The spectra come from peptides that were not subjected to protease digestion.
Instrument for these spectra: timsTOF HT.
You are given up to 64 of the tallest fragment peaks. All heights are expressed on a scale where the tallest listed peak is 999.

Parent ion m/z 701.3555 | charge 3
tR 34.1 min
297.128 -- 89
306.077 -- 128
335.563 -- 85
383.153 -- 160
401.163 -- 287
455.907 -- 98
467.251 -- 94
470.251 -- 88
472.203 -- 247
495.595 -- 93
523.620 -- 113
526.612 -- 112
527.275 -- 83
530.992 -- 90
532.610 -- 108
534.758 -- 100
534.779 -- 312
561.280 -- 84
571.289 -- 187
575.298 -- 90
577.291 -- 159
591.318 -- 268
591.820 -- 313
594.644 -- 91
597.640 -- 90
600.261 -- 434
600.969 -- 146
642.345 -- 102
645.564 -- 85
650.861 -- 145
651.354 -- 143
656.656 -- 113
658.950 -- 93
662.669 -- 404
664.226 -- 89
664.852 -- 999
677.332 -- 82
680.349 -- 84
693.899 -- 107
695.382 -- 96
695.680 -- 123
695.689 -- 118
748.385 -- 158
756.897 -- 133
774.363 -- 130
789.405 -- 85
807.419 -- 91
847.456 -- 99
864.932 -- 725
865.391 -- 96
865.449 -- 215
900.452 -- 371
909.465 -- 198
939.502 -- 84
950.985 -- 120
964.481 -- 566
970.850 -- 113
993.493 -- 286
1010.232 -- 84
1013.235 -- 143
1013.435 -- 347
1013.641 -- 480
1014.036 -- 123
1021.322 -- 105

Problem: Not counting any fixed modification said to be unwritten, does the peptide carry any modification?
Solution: No, nothing to report.

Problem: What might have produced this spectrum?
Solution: KFLLDHQGELFPSTDAQGV
How sure: almost certain, 99%
Could also be: none

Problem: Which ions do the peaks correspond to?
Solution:
774.363,y(8)
939.502,b(8)
470.251,b(8)^2
534.779,b(9)^2
591.318,b(10)^2
664.852,b(11)^2
756.897,b(13)^2
807.419,b(14)^2
864.932,b(15)^2
900.452,b(16)^2
964.481,b(17)^2
472.203,y(5)-NH3
865.449,b(7)-NH3
748.385,b(13)-NH3^2
695.680,prec-NH3^3
401.163,internal-PSTD
600.261,internal-PSTDAQ
591.820,b(10)^2 isotope

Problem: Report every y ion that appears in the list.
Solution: y8.

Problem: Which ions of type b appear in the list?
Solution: b8, b9, b10, b11, b13, b14, b15, b16 and b17.

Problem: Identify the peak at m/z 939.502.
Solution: The ion b(8) accounts for m/z 939.502: the first 8 residues (KFLLDHQG), charge 1+.

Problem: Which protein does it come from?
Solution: Rho GTPase-activating protein 1 (Arhgap1, Q5FWK3), residues 421 to 439.